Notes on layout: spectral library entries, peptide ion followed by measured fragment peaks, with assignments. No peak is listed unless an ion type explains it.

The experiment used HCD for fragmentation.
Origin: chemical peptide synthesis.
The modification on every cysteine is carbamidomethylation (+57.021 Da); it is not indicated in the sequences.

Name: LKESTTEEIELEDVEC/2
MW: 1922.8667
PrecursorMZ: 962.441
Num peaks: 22
179.049 42 y1
203.102 25 int(TT)
290.079 56 y2-H2O
308.090 68 y2
407.157 14 y3
522.189 24 y4
651.228 19 y5
759.369 32 b13++
764.316 16 y6
771.395 13 b7-H2O
808.895 13 b14++
873.428 57 b15++
893.361 24 y7
918.447 30 b8
953.443 100 p-H2O++
1031.526 37 b9
1160.571 24 b10
1273.662 26 b11
1402.697 24 b12
1517.718 21 b13
1616.782 65 b14
1745.859 30 b15
ID confidence: secure, 99%